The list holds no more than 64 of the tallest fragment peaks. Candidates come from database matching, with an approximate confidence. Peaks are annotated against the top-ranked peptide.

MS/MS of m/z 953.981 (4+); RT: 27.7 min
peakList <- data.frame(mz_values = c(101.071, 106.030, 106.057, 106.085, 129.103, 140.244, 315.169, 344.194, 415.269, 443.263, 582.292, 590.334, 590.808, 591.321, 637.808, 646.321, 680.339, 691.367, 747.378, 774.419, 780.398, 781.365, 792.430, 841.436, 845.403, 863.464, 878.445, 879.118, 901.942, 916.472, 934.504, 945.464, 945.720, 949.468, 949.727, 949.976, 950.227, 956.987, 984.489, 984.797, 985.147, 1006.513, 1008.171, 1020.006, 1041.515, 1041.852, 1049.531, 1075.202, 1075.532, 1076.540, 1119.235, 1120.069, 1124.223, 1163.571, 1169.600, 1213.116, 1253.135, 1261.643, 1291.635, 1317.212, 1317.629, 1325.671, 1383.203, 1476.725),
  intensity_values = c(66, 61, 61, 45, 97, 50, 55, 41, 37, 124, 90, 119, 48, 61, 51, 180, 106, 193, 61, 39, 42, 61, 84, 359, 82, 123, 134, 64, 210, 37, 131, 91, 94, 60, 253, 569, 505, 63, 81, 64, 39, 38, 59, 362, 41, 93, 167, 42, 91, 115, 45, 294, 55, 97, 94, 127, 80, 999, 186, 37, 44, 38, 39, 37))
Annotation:
691.367	y6
781.365	y14++
845.403	y15++ +Q
901.942	y16++ +L
1020.006	y18++ +HV
680.339	y18+++
1076.540	y19++ +I
1120.069	y20++ +S
1169.600	y21++ +V
1213.116	y22++ +S
1261.643	y23++ +P
841.436	y23+++
1325.671	y24++ +Q
1075.202	y30+++
1124.223	y31+++ +F
344.194	b3 +KSQ
443.263	b4 +V
590.334	b5 +F
792.430	b7 +TT
863.464	b8 +A
934.504	b9 +A
1049.531	b10 +D
1163.571	b11 +N
582.292	b11++
1291.635	b12 +Q
646.321	b12++
1041.515	b29+++
1253.135	y23-NH3++
774.419	b7-H2O
637.808	b12-NH3++
415.269	a4
949.468	prec-H2O++++
949.727	prec-NH3++++
315.169	int SQV
101.071	Q immonium
949.976	prec-NH3++++ iso1
950.227	prec-NH3++++ iso2
1041.852	b29+++ iso1
1075.532	y30+++ iso1
Putative peptide: KSQVFTTAADNQPSVSIHVLQGERPMANDNMTLGR (very strong)
Elemental formula: C160H262N50O54S2
Calculated mass: 3811.8734 Da
Explained intensity: 81%
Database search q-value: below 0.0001
Protein: Chaperone protein DnaK (dnaK, A0A4P6HJ80)
Location: 415-449
Residues the ladder does not order: K1-Q3, H18-V19, G22-D29, N30-R35

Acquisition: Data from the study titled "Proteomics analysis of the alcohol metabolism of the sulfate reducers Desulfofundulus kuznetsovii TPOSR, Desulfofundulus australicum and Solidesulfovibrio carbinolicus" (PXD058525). Recorded for this sample: material: cells; genotype: wild type; treatment: electron donor: methanol; dose: 20 mM; medium: sulfate basal medium with cobalt and vitamin B12; time: mid-exponential phase. The enzyme used for digestion was trypsin. Recorded with HCD fragmentation (instrument: Orbitrap Exploris 480).